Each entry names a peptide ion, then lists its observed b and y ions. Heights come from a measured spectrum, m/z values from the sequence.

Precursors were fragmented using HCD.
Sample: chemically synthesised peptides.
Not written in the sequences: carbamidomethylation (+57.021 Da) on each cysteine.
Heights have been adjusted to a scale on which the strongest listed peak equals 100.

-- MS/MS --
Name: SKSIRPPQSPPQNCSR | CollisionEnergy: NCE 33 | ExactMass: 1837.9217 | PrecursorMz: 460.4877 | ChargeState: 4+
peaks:
491.277;100 [b9++]
536.225;57 [y4]
447.761;23 [b8++]
422.182;22 [y3]
539.804;22 [b10++]
216.134;13 [b2]
262.151;10 [y2]
664.283;8 [y5]
175.119;7 [y1]
588.330;7 [b11++]
761.336;6 [y6]
572.352;6 [b5]
981.548;6 [b9]
298.843;3 [b8+++]
429.698;3 [y7++]
652.359;3 [b12++]
335.206;3 [b6++]
383.732;2 [b7++]
327.854;2 [b9+++]
894.516;2 [b8]
303.166;2 [b3]
473.256;2 [b13+++]
286.679;2 [b5++]
211.594;1 [y3++]
381.172;1 [y6++]
669.404;1 [b6]
268.616;1 [y4++]
858.389;1 [y7]
435.242;1 [b12+++]

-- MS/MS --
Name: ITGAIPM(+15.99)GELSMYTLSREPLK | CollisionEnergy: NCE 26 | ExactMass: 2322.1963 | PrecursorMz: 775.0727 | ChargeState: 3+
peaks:
934.468;100 [y16++]
343.198;36 [b4]
1055.040;21 [y19++]
215.139;12 [b2]
991.010;11 [y17++]
456.282;9 [b5]
1105.563;8 [y20++]
272.160;5 [b3]
357.250;4 [y3]
885.942;3 [y15++]
886.434;3 [b9]
1026.529;3 [y18++]
147.113;2 [y1]
943.557;2 [y8]
1324.693;2 [y11]
757.391;2 [b8]
729.425;1 [y6]
812.424;1 [y14++]
1237.661;1 [y10]
719.392;1 [y12++]
842.509;1 [y7]
1437.777;1 [y12]

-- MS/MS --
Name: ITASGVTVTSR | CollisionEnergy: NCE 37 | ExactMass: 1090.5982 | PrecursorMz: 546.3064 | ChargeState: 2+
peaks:
877.474;100 [y9]
806.437;68 [y8]
563.315;49 [y5]
978.521;46 [y10]
719.405;41 [y7]
215.139;21 [b2]
662.383;13 [y6]
175.119;12 [y1]
363.199;11 [y3]
462.267;10 [y4]
262.151;4 [y2]
430.230;2 [b5]
286.176;1 [b3]
373.208;1 [b4]
331.695;1 [y6++]

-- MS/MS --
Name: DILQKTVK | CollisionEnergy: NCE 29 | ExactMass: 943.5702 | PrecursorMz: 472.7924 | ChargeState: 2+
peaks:
716.466;100 [y6]
229.118;41 [b2]
603.382;38 [y5]
358.737;37 [y6++]
475.324;19 [y4]
147.113;19 [y1]
415.279;16 [y7++]
347.229;11 [y3]
699.404;7 [b6]
342.202;6 [b3]
246.181;4 [y2]
798.472;2 [b7]
470.261;2 [b4]
302.195;1 [y5++]
598.356;1 [b5]

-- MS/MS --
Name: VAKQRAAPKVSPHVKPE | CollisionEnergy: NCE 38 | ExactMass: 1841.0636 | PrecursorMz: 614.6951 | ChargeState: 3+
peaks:
245.113;100 [y2]
685.904;25 [b13++]
725.442;23 [b7]
373.208;19 [y3]
735.439;15 [b14++]
353.698;10 [y6++]
475.798;10 [b9++]
799.486;10 [b15++]
305.171;9 [y5++]
950.589;9 [b9]
706.388;8 [y6]
568.849;8 [b11++]
525.333;8 [b10++]
609.336;6 [y5]
171.113;5 [b2]
654.405;5 [b6]
1049.658;4 [b10]
793.420;4 [y7]
583.367;4 [b5]
472.277;4 [y4]
1136.690;3 [b11]
708.410;3 [y13++]
411.751;3 [b8++]
397.214;3 [y7++]
363.224;3 [b7++]
148.060;3 [y1]
892.489;2 [y8]
559.322;2 [y10++]
836.486;2 [y15++]
1117.636;2 [y10]
617.375;1 [b12++]
427.266;1 [b4]
872.005;1 [y16++]
1020.584;1 [y9]
327.706;1 [b6++]
187.108;1 [y3++]